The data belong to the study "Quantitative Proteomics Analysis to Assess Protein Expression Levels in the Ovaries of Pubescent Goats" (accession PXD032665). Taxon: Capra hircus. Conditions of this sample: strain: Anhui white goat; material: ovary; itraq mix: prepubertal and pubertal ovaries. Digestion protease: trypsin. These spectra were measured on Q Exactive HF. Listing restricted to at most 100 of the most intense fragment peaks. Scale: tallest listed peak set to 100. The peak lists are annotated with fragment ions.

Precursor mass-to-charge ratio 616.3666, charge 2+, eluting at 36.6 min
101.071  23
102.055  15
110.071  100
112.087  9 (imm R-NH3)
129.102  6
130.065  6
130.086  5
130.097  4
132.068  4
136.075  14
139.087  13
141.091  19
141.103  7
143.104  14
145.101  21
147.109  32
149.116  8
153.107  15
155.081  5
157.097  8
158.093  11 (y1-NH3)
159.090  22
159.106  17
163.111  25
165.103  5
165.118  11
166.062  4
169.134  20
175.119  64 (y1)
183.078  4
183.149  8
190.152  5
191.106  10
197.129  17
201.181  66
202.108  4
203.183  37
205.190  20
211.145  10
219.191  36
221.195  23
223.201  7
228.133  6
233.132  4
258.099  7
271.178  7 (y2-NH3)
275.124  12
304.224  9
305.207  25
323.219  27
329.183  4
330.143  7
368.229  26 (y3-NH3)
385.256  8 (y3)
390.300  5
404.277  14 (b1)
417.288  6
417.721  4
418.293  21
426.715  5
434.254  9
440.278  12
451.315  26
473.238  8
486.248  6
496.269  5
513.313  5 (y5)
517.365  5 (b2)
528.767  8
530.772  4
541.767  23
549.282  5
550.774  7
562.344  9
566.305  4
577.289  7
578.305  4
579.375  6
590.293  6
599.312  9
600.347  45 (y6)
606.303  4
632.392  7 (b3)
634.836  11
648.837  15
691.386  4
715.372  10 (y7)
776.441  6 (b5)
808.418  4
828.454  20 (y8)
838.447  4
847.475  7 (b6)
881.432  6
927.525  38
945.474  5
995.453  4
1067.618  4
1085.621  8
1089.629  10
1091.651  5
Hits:
* [+304.2054]-VLDSGAPIR	confident
PTMs: an iTRAQ 8-plex tag on the N-terminus
Molecular formula: C47[13C]7H94N15[15N]O16
Bond coverage: 7 of 8
Protein: ATP synthase subunit beta (ATP5F1B, A0A8C2SEU8)
Location: 180-188
Protein's organism: Capra hircus
Neutral mass: 1230.719 Da
Order taken from the database: P7-I8